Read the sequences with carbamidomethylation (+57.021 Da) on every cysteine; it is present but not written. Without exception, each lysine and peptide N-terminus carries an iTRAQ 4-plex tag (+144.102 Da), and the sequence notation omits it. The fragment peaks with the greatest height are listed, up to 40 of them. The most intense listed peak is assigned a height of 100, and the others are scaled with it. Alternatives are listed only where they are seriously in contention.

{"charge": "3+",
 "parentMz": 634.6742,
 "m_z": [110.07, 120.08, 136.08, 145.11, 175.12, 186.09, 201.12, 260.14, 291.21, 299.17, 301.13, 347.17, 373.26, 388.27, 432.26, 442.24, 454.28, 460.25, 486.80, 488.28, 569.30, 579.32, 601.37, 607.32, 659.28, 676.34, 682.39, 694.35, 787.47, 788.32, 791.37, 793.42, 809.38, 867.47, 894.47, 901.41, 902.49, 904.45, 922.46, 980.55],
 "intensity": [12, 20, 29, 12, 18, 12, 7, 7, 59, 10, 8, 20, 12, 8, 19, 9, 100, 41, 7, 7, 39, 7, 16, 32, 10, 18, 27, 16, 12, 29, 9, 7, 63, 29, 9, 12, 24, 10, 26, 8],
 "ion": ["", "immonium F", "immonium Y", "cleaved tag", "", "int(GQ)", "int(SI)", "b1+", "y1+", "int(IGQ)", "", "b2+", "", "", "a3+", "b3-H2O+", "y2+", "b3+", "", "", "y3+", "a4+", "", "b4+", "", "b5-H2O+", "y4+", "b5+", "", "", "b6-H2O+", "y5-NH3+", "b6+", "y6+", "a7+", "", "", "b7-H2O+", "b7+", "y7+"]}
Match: DSIFSN[+0.9840]LIGQLDYK
Estimated confidence: 99%
Other contenders: none close
Mods: deamidation on N6
Elemental formula: C81[13C]6H136N18[15N]2O27
Mass error: -1.0 ppm
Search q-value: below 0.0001
Source protein: Trifunctional enzyme subunit alpha, mitochondrial (Hadha, Q8BMS1)
Location: 423-436
Species: Mus musculus
Measured neutral mass: 1901.001 Da
Order taken from the database: G9-Q10

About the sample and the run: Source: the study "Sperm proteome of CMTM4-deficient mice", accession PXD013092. The sample was taken from Mus musculus. Sample details: material: sperm; itraq mix: Cmtm4 knockout and wild type. For digestion, trypsin was used. Measured on Q Exactive.